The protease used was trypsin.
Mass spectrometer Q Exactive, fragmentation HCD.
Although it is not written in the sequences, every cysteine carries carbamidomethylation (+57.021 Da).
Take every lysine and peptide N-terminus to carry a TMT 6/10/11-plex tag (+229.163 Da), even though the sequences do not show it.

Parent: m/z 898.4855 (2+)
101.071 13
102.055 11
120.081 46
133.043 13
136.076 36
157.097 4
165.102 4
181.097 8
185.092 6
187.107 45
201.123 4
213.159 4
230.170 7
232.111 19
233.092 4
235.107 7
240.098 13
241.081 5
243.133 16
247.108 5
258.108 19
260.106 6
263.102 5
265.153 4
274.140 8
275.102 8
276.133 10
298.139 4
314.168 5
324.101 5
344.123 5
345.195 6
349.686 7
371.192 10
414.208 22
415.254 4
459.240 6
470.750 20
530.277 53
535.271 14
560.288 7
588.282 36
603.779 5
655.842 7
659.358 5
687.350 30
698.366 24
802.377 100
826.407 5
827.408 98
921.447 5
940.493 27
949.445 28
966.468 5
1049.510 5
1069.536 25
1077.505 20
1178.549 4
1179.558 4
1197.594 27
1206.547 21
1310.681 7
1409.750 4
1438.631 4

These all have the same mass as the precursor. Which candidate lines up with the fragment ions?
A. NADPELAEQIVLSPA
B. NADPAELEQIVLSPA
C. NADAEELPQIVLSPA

The answer is B.

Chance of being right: 99%
Peak labels: 101.071 is Q immonium | 102.055 is E immonium | 187.107 is y_2 | 230.170 is tag ion | 274.140 is y_3 | 298.139 is internal PAE | 314.168 is internal AEL | 371.192 is internal LEQ | 415.254 is b_2 | 530.277 is b_3 | 698.366 is b_5 | 827.408 is b_6 | 940.493 is b_7 | 1069.536 is b_8 | 1197.594 is b_9 | 1310.681 is b_10 | 1409.750 is b_11